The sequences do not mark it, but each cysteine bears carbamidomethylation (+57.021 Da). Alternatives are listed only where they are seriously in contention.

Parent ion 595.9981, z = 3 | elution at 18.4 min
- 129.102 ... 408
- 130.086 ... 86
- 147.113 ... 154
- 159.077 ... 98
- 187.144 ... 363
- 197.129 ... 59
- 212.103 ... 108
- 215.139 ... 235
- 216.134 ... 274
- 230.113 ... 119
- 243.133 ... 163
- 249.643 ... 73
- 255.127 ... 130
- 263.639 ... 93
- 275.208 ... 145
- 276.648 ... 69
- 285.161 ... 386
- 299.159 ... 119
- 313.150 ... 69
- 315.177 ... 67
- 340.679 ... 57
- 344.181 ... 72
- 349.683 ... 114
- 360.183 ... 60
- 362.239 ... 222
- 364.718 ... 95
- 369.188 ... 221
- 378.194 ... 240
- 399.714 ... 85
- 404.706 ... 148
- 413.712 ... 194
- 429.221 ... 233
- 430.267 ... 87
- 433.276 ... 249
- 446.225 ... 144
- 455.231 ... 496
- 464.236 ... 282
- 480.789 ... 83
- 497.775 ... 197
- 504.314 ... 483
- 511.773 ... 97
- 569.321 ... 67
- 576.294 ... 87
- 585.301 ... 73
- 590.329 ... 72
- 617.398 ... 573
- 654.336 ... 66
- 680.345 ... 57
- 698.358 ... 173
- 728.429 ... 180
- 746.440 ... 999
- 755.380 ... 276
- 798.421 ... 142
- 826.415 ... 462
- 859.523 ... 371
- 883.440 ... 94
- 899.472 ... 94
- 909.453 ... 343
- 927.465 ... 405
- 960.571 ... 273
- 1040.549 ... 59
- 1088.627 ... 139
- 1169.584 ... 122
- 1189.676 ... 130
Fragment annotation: 129.102: y1-H2O, 130.086: y1-NH3, 147.113: y1, 159.077: b2, 187.144: int. TI-CO, 197.129: int. TI-H2O, 212.103: int. NP, 215.139: int. TI, 216.134: int. SK, 230.113: int. ATG, 243.133: int. IE, 255.127: b5-NH3++, 263.639: b5++, 275.208: y2, 299.159: b6++, 315.177: b3, 340.679: b7-H2O++, 344.181: int. TIE, 349.683: b7++, 362.239: y3, 364.718: y7-H2O++, 369.188: b8-H2O++, 378.194: b8++, 404.706: b9-H2O++, 413.712: b9++, 429.221: b4, 430.267: y8++, 433.276: y4, 455.231: b10-H2O++, 464.236: b10++, 480.789: y9++, 504.314: y5, 511.773: b11-H2O++, 576.294: b12-H2O++, 585.301: b12++, 590.329: prec-NH3+++, 617.398: y6, 680.345: b7-H2O, 698.358: b7, 728.429: y7-H2O, 746.440: y7, 755.380: b8, 798.421: a9, 826.415: b9, 859.523: y8, 899.472: a10, 909.453: b10-H2O, 927.465: b10, 960.571: y9, 1040.549: b11, 1088.627: y11, 1169.584: b12, 1189.676: y12
Match: TGRNPATGATIEIAASKK, 0.99
Mods: none
Chemical formula: C75H132N24O26
Calculated monoisotopic mass: 1784.9745 Da
Matched intensity: 89%
Protein match: DNA-binding protein HU (CCNA_02416, A0A0H3CAE3)
Location: 60-77
Taxon: Caulobacter vibrioides
Measured neutral mass: 1784.972 Da
Residues the ladder does not order: T1-G2

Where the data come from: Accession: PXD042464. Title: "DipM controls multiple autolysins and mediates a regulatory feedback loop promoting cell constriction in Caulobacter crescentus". The sample was prepared from Caulobacter vibrioides. Conditions of this sample: strain: NA1000 derivative; material: cells; extract: anti-FLAG co-immunoprecipitation after formaldehyde crosslinking. Proteolysis: trypsin. Fragment spectra were generated by HCD and measured on Q Exactive Plus.